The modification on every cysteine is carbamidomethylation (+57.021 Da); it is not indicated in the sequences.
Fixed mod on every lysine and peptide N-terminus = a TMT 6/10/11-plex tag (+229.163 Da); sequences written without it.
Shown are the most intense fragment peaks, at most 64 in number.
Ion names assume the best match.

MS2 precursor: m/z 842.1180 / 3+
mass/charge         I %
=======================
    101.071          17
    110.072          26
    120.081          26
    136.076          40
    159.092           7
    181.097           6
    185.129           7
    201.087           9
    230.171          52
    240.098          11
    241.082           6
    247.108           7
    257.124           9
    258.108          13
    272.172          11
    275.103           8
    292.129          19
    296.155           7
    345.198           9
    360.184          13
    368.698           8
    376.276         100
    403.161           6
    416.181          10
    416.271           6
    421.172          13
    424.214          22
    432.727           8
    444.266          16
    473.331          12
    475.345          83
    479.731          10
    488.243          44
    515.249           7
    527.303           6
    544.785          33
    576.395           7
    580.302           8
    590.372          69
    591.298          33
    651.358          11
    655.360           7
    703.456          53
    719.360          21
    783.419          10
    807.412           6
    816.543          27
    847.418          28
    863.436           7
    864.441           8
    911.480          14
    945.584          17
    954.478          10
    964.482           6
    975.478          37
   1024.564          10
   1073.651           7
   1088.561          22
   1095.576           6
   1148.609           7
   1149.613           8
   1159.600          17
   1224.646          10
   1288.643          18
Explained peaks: 376.276 y1 +K, 475.345 y2 +V, 590.372 y3 +D, 703.456 y4 +L, 816.543 y5 +L, 945.584 y6 +E, 1073.651 y7 +Q, 345.198 b1 +D, 444.266 b2 +V, 591.298 b3 +M[Oxidation], 719.360 b4 +Q, 847.418 b5 +Q, 975.478 b6 +Q, 1088.561 b7 +L, 1159.600 b8 +A, 1288.643 b9 +E, 527.303 b3-CH4SO, 655.360 b4-CH4SO, 783.419 b5-CH4SO, 911.480 b6-CH4SO, 1024.564 b7-CH4SO, 1224.646 b9-CH4SO, 416.271 a2, 185.129 internal LA, 201.087 internal AE, 240.098 internal QE-H2O, 257.124 internal QQ, 258.108 internal QE, 292.129 internal YQ, 403.161 internal EYQ-H2O, 421.172 internal EYQ, 101.071 Imm-Q, 136.076 Imm-Y, 230.171 intact tag
Top hit: DVM[Oxidation]QQQLAEYQELLDVK - 99%
PTMs: oxidation on M3
Formula: C105[13C]8H184N24[15N]2O36S
Theoretical neutral mass: 2523.3296 Da
Explained intensity: 70%
Cleavages seen: 16 of 16
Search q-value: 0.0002
Organism: Homo sapiens
Neutral mass: 2523.332 Da
Order taken from the database: none

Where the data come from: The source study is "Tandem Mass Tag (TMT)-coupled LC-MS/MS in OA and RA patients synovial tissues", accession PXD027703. Source species: Homo sapiens. The protein sample was treated with trypsin for digestion. Note that the data were acquired on Q Exactive with HCD fragmentation.